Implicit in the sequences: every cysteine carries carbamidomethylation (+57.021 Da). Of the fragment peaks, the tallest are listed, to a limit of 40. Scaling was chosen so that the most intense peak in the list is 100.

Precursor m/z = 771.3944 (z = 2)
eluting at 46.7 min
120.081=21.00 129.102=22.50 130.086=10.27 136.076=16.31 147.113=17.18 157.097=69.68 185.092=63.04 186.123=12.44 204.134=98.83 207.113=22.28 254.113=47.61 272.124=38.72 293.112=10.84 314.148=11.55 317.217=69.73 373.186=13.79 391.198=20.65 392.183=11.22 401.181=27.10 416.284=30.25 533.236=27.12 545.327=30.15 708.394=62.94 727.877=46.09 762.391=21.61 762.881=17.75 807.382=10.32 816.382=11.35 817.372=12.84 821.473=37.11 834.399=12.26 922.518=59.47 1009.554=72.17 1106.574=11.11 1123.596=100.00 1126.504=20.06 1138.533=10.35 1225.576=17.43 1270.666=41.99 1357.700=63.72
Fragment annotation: y1 +K (147.113), y2 +G (204.134), y3 +I (317.217), y4 +V (416.284), y5 +E (545.327), y6 +Y (708.394), y7 +I (821.473), y8 +T (922.518), y9 +S (1009.554), y10 +N (1123.596), y11 +F (1270.666), y12 +S (1357.700), y13(2+) +P (727.877), b2 +SP (185.092), b3 +S (272.124), b5 +FN (533.236), b8 +STI (834.399), b10 +YE (1126.504), b11 +V (1225.576), y1-H2O (129.102), y1-NH3 (130.086), y2-H2O (186.123), y10-NH3 (1106.574), b3-H2O (254.113), b4-H2O (401.181), b8-H2O (816.382), b8-NH3 (817.372), a2 (157.097), precursor-H2O(2+) (762.391), precursor-NH3(2+) (762.881), internal-YE (293.112), internal-YEV (392.183), imm. F (120.081), imm. Y (136.076)
Call: SPSFNSTIYEVIGK (99%)
PTMs: none
Calculated mass: 1540.7773 Da
Precursor error: -2.0 ppm
Source protein: Natural killer cell receptor 2B4 (CD244, Q9BZW8)
Precursor neutral mass: 1540.774 Da
Order not fixed by the main ion series: none

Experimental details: Derived from Homo sapiens. The fragmentation method was HCD.